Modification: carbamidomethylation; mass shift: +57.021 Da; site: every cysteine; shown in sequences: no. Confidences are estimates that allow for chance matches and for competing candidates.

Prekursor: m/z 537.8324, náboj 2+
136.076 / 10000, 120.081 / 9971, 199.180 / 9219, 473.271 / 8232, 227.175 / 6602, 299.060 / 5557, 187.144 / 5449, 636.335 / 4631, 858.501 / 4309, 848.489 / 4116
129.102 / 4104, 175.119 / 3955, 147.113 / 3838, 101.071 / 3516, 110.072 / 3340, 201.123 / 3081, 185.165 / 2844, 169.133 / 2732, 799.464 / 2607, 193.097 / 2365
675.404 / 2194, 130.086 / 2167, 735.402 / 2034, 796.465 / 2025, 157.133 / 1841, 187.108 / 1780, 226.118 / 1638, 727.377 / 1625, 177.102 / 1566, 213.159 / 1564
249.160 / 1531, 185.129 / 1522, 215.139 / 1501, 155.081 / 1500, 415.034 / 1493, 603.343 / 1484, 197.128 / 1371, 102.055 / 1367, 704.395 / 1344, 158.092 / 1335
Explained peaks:
147.113 → y1
473.271 → y4
636.335 → y5
735.402 → y6
848.489 → y7
227.175 → b2
129.102 → y1-H2O
130.086 → y1-NH3
199.180 → a2
101.071 → Imm-Q
136.076 → Imm-Y
Best hit: LLLVYPQTK
Probability correct: 0.99
Elemental formula: C52H87N11O13
Monoisotopic mass: 1073.6485 Da
Share of listed intensity explained: 44%
Backbone bonds with an ion: 5 of 8
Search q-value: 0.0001
Measured neutral mass: 1073.650 Da
Stretches of unproven order: P6-T8

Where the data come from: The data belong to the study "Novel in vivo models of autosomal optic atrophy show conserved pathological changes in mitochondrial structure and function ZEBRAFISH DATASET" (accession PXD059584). Source species: Danio rerio. The study tests how loss of Opa1, the gene behind autosomal optic atrophy, affects mitochondrial proteins in vivo, using zebrafish opa1 crispant larvae. Heads of opa1 crispant and buffer-injected control larvae at about 123 hours post fertilisation were compared by label-free proteomics. Sample conditions: material: larval heads. Digested with trypsin. Tandem mass spectra were obtained on Q Exactive. Fragments with a clear isotope pattern were recalculated as singly charged ions.